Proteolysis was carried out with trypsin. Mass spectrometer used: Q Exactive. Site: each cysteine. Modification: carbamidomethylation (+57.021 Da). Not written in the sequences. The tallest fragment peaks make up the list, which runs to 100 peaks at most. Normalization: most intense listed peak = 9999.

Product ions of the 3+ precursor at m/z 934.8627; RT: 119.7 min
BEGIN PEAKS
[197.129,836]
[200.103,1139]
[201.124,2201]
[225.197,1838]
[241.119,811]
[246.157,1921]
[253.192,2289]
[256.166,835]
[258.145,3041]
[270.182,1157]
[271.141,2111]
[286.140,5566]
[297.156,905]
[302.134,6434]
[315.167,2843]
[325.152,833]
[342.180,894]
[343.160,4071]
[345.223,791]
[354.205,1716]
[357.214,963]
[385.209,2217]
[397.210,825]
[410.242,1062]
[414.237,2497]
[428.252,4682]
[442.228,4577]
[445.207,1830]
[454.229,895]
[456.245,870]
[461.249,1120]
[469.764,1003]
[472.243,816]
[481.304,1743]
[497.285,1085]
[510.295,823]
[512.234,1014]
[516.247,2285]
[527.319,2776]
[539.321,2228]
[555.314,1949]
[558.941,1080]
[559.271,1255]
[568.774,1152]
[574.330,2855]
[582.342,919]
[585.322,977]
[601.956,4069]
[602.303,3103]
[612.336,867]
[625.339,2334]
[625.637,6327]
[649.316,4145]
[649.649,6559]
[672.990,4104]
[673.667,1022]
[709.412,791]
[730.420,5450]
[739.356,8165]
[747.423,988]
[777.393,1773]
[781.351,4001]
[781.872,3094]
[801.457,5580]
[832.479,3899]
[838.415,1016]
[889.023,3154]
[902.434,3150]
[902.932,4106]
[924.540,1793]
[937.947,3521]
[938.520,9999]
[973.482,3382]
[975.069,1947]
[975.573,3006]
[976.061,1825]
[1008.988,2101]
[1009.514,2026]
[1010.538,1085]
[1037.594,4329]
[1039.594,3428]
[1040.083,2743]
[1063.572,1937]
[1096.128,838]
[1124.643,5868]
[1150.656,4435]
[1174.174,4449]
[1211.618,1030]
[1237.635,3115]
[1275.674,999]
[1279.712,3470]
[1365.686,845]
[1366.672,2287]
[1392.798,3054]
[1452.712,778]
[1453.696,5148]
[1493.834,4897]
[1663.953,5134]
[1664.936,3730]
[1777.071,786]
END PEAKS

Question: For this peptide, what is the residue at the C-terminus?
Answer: R, arginine.

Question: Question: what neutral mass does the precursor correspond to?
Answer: 2801.566 Da, calculated as (m/z − 1.00728) × 3.

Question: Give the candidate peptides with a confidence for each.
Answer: GIN[+0.9840]GIVGLETALGLTLELVHAGVLTANR
P(correct): 0.95
Close rivals: none found

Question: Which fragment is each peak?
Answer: y9 (938.520), int(ETA) (302.134), y22(2+) (1124.643), y8 (801.457), b3 (286.140), y7 (730.420), y16 (1663.953), y14 (1493.834), a5 (428.252), y23(2+) (1174.174), y11 (1150.656), y10 (1037.594), b4 (343.160), y16(2+) (832.479), y12 (1279.712), y20(2+) (1039.594), y17(2+) (889.023), y13 (1392.798), a3 (258.145), y19(2+) iso1 (975.573), y5 (574.330), a4 (315.167), a6 (527.319), int(N[+0.9840]GIV) (385.209), b11-17 (1009.514), b6 (555.314), y19(2+) (975.069), y18(2+) (924.540), int(GIV) (270.182), y4 (461.249), y9(2+) (469.764), y14(2+) (747.423), b5 (456.245), b7 (612.336), y21(2+) (1096.128), b4-18 (325.152), y10-18(2+) (510.295)

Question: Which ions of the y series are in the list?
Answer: y4, y5, y7, y8, y9, y10, y11, y12, y13, y14, y16, y17, y18, y19, y20, y21, y22 and y23.